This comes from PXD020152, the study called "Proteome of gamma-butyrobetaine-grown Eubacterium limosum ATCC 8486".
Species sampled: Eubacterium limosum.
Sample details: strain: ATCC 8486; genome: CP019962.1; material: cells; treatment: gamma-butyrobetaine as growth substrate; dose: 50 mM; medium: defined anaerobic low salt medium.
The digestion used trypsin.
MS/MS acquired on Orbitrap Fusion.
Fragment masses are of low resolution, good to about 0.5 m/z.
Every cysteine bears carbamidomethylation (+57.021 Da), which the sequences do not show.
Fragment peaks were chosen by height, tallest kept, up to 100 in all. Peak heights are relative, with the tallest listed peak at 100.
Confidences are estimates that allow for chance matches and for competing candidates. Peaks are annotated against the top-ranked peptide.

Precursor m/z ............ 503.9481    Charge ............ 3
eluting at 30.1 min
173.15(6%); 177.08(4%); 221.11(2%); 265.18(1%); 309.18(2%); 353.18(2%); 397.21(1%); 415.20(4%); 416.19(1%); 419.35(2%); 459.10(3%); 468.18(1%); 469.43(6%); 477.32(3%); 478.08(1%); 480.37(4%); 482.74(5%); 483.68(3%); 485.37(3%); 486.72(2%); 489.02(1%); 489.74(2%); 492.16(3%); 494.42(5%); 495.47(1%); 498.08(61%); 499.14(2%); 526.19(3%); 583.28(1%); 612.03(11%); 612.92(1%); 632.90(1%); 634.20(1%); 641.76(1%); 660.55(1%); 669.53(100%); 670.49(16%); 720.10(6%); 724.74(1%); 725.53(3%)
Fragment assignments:
  173.15 b2
  469.43 y8^2
  498.08 prec-H2O^3
  612.03 y11^2
  669.53 y12^2
  720.10 y13^2
Leading candidate: ATDGDIVHLSQIIK
Conf.: 99%
Formula: C66H112N18O22
Precursor error: +1.7 ppm
Matched intensity: 68%
Backbone bonds with an ion: 4 of 13
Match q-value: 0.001
Observed mass: 1508.822 Da
Residues whose order the peaks leave open: G4-I6, V7-K14